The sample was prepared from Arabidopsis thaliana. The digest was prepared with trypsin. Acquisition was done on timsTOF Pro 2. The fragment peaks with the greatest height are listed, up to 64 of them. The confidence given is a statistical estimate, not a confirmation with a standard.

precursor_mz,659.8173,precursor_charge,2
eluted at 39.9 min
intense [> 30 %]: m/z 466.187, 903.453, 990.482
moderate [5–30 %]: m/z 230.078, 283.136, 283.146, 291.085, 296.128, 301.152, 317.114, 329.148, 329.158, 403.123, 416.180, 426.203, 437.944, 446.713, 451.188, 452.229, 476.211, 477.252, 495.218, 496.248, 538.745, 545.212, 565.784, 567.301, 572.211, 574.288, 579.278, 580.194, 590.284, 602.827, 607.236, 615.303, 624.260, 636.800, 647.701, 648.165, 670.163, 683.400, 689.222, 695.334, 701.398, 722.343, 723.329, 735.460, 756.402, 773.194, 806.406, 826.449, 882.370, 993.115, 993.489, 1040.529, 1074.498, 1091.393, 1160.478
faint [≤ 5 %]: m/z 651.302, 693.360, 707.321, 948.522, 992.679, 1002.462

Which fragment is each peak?
230.078 → b3
301.152 → a4
329.148 → b4
416.180 → b5
452.229 → y7²⁺
466.187 → y3
495.218 → b6-H2O
579.278 → y4
651.302 → prec-NH3²⁺
722.343 → b8-H2O
723.329 → b8-NH3
806.406 → y6
903.453 → y7
990.482 → y8

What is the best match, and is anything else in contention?
GDGVSPNLIMC(+57.02)R
Assignment confidence: very high, 99%

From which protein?
Pentatricopeptide repeat-containing protein MRL1, chloroplastic (MRL1, Q0WLC6), residues 812 to 823; number of other genes with the same peptide: 4.

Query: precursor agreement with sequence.
m/z (calc) = 659.8157; error = +2.4 ppm.

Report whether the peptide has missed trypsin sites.
Count: 0.

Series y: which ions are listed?
y3, y4, y6, y7 and y8.